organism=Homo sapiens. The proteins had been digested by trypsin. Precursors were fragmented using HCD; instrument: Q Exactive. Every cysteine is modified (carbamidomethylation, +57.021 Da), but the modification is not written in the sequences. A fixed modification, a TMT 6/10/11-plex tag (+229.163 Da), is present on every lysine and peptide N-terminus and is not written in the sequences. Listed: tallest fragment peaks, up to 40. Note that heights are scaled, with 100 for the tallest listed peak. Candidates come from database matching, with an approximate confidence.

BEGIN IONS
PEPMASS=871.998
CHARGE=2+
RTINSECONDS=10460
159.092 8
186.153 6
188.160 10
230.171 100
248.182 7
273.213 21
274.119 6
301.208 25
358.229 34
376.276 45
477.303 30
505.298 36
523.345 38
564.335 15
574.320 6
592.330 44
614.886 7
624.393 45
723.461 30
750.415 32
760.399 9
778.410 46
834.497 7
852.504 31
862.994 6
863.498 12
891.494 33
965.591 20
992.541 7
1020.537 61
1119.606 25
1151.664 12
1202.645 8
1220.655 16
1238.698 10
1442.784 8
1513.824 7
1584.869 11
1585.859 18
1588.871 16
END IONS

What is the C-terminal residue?
Lysine, symbol K.

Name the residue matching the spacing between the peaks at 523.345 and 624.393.
Gap of 101.048 observed, consistent with residue mass 101.048 for threonine (T).

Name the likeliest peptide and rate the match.
AGFSWIEVTFK (high, 99%)

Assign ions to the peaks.
immonium W 159.092; tag ion 230.171; a1 273.213; int. SW 274.119; b1 301.208; b2 358.229; y1 376.276; a3 477.303; b3 505.298; y2 523.345; a4 564.335; b4-H2O 574.320; b4 592.330; y3 624.393; y4 723.461; a5 750.415; b5-H2O 760.399; b5 778.410; y5-H2O 834.497; y5 852.504; precursor-H2O++ 862.994; a6 863.498; b6 891.494; y6 965.591; a7 992.541; b7 1020.537; b8 1119.606; y7 1151.664; b9-H2O 1202.645; b9 1220.655; y8 1238.698; y10 1442.784

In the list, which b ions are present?
b1, b2, b3, b4, b5, b6, b7, b8 and b9.

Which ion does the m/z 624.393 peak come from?
Peak m/z 624.393 -> y3: the last 3 residues (TFK), charge 1+.

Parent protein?
Inter-alpha-trypsin inhibitor heavy chain H4 (ITIH4, Q14624), residues 778 to 788.

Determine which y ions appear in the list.
y1, y2, y3, y4, y5, y6, y7, y8 and y10.